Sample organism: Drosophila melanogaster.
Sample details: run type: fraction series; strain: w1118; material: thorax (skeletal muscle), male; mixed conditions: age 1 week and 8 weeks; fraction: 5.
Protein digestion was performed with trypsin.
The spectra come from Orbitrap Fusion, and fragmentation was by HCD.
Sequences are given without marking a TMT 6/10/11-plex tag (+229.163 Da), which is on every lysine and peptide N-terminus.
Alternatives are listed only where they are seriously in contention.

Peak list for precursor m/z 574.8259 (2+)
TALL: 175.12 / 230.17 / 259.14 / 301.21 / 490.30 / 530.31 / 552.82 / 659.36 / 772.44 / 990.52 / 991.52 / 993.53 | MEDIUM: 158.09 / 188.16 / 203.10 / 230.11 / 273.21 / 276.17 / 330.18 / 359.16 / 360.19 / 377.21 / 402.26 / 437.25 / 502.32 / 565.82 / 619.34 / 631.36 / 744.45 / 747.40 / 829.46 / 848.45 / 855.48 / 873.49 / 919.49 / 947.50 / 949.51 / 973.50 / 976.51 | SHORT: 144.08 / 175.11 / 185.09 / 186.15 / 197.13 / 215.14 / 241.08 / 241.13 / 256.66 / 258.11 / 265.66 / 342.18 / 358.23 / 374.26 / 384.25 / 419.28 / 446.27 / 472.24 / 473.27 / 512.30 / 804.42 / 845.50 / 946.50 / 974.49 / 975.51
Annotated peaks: 659.36 b4; 175.12 y1; 230.17 intact tag; 530.31 b3; 490.30 y4; 772.44 b5; 301.21 b1; 259.14 y2-17; 631.36 a4; 848.45 y7; 273.21 a1; 402.26 b2; 158.09 y1-17; 565.82 parent-18(2+); 873.49 b6; 276.17 y2; 360.19 y3-17; 359.16 internal TQE; 230.11 internal TQ; 855.48 b6-18; 747.40 y6; 744.45 a5; 377.21 y3; 619.34 y5; 203.10 internal TT; 502.32 a3; 185.09 internal TT-18; 374.26 a2; 258.11 internal QE; 175.11 internal TT-28; 215.14 internal LT; 473.27 y4-17; 512.30 b3-18; 845.50 a6; 384.25 b2-18; 197.13 internal LT-18; 472.24 internal TQEL
Assignment: ATQELTTR (very high, 99%)
Precursor mass error: -2.4 ppm
Share of listed intensity explained: 69%
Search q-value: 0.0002
Taxon: Drosophila melanogaster
Stretches of unproven order: none